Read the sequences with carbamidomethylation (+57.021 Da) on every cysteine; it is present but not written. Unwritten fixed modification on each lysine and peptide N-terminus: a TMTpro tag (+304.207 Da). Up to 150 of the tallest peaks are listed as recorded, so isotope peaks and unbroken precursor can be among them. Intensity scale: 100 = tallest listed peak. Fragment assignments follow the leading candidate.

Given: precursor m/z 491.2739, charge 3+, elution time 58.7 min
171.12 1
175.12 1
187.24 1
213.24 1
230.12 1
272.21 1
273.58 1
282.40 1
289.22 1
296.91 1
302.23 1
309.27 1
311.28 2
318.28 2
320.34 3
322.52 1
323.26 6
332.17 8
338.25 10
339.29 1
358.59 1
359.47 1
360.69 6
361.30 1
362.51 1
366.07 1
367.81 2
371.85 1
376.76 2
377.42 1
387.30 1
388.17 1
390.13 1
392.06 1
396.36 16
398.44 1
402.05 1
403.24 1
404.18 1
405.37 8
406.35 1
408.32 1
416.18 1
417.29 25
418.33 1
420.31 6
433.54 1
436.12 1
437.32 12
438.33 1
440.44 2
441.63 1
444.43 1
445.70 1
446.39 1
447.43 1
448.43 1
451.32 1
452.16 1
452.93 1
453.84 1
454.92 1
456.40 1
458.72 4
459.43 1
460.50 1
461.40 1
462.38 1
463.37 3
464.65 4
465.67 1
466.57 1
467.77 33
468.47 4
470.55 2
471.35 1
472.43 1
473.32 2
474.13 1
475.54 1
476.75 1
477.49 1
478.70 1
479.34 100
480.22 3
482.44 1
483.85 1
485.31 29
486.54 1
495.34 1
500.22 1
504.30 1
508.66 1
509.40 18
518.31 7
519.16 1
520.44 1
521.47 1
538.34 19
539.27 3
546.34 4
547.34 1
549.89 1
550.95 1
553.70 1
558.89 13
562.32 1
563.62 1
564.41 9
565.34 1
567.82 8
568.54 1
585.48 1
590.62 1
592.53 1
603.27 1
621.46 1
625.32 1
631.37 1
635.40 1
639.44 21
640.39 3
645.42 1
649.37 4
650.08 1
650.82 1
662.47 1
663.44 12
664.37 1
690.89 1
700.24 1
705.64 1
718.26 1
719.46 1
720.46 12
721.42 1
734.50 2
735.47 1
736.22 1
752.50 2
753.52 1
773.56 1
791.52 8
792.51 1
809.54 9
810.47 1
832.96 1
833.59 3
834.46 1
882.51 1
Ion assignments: 338.25: y2 | 437.32: y3 | 538.34: y4 | 639.44: y5 | 376.76: y6(2+) | 809.54: y7 | 405.37: y7(2+) | 564.41: b3 | 663.44: b4 | 720.46: b5 | 360.69: b5(2+) | 833.59: b6 | 417.29: b6(2+) | 467.77: b7(2+) | 518.31: b8(2+) | 567.82: b9(2+) | 649.37: b10(2+) | 420.31: y3-NH3 | 311.28: y5-H2O(2+) | 367.81: y6-H2O(2+) | 791.52: y7-H2O | 396.36: y7-H2O(2+) | 546.34: b3-H2O | 509.40: b8-H2O(2+) | 558.89: b9-H2O(2+) | 485.31: precursor-H2O(3+) | 438.33: y3 M+1 | 539.27: y4 M+1 | 547.34: b3-H2O M+1 | 565.34: b3 M+1 | 664.37: b4 M+1 | 721.42: b5 M+1 | 792.51: y7-H2O M+1 | 810.47: y7 M+1 | 834.46: b6 M+1
Suggested sequence: GDSVGLTTVYR
Confidence: 0.99
Next best: n/a
PTMs: only the fixed ones
Chemical formula: C58[13C]7H107N15[15N]2O21
Explained intensity: 61%
Bond coverage: 8 of 10
Precursor neutral mass: 1470.800 Da
Order taken from the database: G1-S3

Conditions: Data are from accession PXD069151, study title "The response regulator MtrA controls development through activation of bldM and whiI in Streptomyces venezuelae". The sample comes from Streptomyces venezuelae. Sample conditions: strain: NRRL B-65442; material: mycelium from agar colonies; time: 5 days; mixed channels: wild type and mtrA deletion, each on MYM agar and R2YE agar; genome: NZ_CP018074.1. Proteins were digested with trypsin. Mass spectrometer Orbitrap Eclipse, fragmentation CID. Low-resolution MS/MS; allow 0.5 m/z on fragment masses.